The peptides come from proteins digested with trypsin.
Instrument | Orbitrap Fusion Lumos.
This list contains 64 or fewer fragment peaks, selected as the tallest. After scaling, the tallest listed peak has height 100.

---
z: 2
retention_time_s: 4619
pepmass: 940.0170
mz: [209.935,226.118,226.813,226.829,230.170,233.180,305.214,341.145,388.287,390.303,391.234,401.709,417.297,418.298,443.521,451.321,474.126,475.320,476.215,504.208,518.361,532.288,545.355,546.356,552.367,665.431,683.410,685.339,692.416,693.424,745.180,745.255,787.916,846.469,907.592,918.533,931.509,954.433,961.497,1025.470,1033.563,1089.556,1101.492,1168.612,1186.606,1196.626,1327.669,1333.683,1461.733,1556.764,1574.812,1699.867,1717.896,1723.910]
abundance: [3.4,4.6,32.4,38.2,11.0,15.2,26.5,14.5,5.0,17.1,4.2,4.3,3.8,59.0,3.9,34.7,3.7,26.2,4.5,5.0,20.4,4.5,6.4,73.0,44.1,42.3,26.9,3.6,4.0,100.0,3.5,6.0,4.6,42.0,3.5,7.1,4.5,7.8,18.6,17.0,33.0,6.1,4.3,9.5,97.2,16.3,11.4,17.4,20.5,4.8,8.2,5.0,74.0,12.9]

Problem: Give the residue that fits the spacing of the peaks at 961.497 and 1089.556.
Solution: It works out to 128.059, which fits glutamine (Q) (residue mass 128.059).

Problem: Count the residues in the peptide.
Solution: The peptide has 11 residues.

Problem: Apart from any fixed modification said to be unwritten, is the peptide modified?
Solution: Yes, report a TMTpro tag on the N-terminus and a TMTpro tag on K11.

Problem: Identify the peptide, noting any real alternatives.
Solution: (+304.21)-LGAFPQDYMTK(+304.21)
Match confidence: confident, 99%

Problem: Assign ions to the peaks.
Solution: 226.118 is internal-PQ, 305.214 is intact tag, 341.145 is internal-PQD, 390.303 is a1, 418.298 is b1, 451.321 is y1, 475.320 is b2, 504.208 is internal-PQDY, 518.361 is a3, 546.356 is b3, 552.367 is y2, 665.431 is a4, 683.410 is y3, 693.424 is b4, 846.469 is y4, 918.533 is b6, 931.509 is parent-NH3^2, 961.497 is y5, 1033.563 is b7, 1089.556 is y6, 1186.606 is y7, 1196.626 is b8, 1327.669 is b9, 1333.683 is y8, 1461.733 is y10

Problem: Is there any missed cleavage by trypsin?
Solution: No.

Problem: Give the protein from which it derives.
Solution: Putative regulator for granula-associated protein (Bd0223, Q6MR75), residues 105 to 115.